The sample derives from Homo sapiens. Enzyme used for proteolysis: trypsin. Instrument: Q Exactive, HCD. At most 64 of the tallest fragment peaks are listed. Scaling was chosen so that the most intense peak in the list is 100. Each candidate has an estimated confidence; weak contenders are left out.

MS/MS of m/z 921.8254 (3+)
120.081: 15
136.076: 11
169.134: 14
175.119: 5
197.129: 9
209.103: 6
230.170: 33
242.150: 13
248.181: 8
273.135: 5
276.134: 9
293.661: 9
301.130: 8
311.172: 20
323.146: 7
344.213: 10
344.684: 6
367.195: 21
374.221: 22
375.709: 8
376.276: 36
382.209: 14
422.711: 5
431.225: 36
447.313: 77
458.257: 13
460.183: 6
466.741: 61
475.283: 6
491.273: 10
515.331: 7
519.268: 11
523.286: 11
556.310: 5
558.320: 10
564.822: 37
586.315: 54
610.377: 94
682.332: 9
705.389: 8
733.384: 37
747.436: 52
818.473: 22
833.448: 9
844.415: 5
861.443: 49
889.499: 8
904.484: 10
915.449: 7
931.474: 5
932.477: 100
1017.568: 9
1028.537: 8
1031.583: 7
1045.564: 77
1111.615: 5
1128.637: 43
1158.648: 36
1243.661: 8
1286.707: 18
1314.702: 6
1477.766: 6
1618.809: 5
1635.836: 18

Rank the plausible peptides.
* (tmt)-NNQFQALLQYADPVNAHYAK(tmt)	99%

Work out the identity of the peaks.
932.477: b6
610.377: y3
1045.564: b7
447.313: y2
586.315: b3
747.436: y4
861.443: b5
1128.637: y8
733.384: b4
564.822: y8++
1158.648: b8
376.276: y1
230.170: whole tag
818.473: y5
374.221: y4++
311.172: internal-PVN
1286.707: b9
1635.836: b12
120.081: immonium F
169.134: internal-PV-CO
382.209: internal-PVNA
458.257: b2
242.150: internal-LQ
136.076: immonium Y
519.268: internal-PVNAH
344.213: b1
558.320: a3
904.484: a6
1017.568: a7
276.134: internal-QF
682.332: internal-PVNAHY
833.448: a5
197.129: internal-PV
1243.661: y9
705.389: a4
1028.537: b7-NH3
301.130: internal-HY
915.449: b6-NH3
1031.583: y7
323.146: internal-NAH
1314.702: y10
1477.766: y11
209.103: internal-AH
1618.809: b12-NH3
556.310: y8-NH3++
273.135: internal-HY-CO
1111.615: y8-NH3
844.415: b5-NH3